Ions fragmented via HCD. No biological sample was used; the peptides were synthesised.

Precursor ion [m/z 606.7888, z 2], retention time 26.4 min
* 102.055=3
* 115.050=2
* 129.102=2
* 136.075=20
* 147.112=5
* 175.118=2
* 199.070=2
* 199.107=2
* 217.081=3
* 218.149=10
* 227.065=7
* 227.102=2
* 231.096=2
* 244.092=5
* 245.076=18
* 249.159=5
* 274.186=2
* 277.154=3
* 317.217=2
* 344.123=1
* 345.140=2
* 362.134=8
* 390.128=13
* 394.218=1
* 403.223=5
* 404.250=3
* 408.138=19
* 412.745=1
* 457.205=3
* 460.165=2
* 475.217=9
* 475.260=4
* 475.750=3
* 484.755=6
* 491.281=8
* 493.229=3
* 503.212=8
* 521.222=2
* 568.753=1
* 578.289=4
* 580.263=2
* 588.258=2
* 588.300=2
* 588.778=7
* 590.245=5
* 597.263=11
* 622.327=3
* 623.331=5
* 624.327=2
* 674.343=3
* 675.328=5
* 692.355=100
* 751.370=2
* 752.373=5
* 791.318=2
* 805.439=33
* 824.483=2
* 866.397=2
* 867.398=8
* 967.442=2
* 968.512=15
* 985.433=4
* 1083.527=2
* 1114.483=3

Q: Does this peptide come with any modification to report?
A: The answer is no.

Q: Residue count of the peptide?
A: The peptide is 11 residues long.

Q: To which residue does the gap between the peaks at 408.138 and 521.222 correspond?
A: Taking the difference yields 113.084, in agreement with leucine or isoleucine (L/I), residue mass 113.084.

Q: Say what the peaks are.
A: 102.055: a_1, 129.102: y_1-18, 136.075: imm Y, 147.112: y_1, 217.081: a_2, 218.149: y_2, 227.065: b_2-18, 245.076: b_2, 249.159: internal YL-28, 277.154: internal YL, 317.217: y_3, 390.128: b_3-18, 394.218: y_8-18^2, 403.223: y_8^2, 404.250: y_4, 408.138: b_3, 475.750: y_9-18^2, 484.755: y_9^2, 491.281: y_5, 493.229: a_4, 503.212: b_4-18, 521.222: b_4, 588.300: y_6-17, 590.245: b_5-18, 674.343: y_7-18, 675.328: y_7-17, 692.355: y_7, 791.318: b_7-18, 805.439: y_8, 1083.527: y_10

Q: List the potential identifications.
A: EDYLSNSSVAK - near certain
Probable co-eluting peptide: GGETDEFSNVR (2+, m/z 605.77): 115.050: b_2, 175.118: y_1, 244.092: b_3, 274.186: y_2, 345.140: b_4, 460.165: b_5, 475.260: y_4, 622.327: y_5, 751.370: y_6, 866.397: y_7, 967.442: y_8